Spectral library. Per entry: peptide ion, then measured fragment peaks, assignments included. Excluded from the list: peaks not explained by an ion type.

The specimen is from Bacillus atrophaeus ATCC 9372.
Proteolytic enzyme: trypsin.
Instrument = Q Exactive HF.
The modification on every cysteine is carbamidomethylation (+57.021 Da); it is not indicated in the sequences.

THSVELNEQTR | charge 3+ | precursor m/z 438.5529
101.07	17	immonium Q
102.06	51	immonium E
110.07	20	immonium H
175.12	65	y1
239.11	76	b2
276.17	58	y2
308.14	32	b3-H2O
326.15	37	b3
387.20	17	y3-NH3
404.23	61	y3
407.20	38	b4-H2O
425.21	38	b4
515.26	28	y4-H2O
533.26	80	y4
536.25	25	b5-H2O
554.25	100	b5
630.28	50	y5-NH3
647.31	78	y5
667.34	23	b6
743.36	22	y6-NH3
Certainty: confident, 99%

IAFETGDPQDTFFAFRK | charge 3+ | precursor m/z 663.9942
147.11	8	y1
157.13	33	a2
185.09	6	internal DP-CO
185.13	34	b2
191.12	13	internal AF-CO
213.09	8	internal DP
219.11	11	internal AF
226.12	16	internal PQ
249.12	30	internal TF
274.10	9	internal TGD
277.12	26	internal FE
303.21	6	y2
332.20	5	b3
341.14	21	internal DPQ
403.14	5	internal ETGD
450.28	8	y3
521.32	17	y4
580.30	4	y9^2+
619.82	6	y10-H2O^2+
620.32	7	y10-NH3^2+
628.82	100	y10^2+
668.39	24	y5
686.34	6	y11^2+
714.85	8	y12^2+
756.37	9	y13-H2O^2+
765.37	26	y13^2+
815.46	17	y6
820.89	7	y14-H2O^2+
821.39	7	y14-H2O^2+ isotope
829.89	8	y14^2+
903.42	11	y15^2+
916.50	30	y7
1031.52	29	y8
1159.58	10	y9
1239.60	6	y10-NH3
1256.64	55	y10
1428.68	5	y12
Certainty: confident, 99%

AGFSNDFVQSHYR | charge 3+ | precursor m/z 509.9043
110.07	7	immonium H
120.08	100	immonium F
129.07	7	b2
136.08	6	immonium Y
175.12	17	y1
317.11	11	internal SND
336.66	3	y5-H2O^2+
338.18	9	y2
377.14	4	internal NDF
464.17	3	internal FSND
468.74	4	y7^2+
475.24	11	y3
526.25	5	y8^2+
562.27	21	y4
583.27	4	y9^2+
618.27	6	y10-NH3^2+
626.79	10	y10^2+
673.30	5	y5-NH3
690.33	36	y5
789.40	25	y6
936.47	12	y7
1051.50	7	y8
Certainty: confident, 99%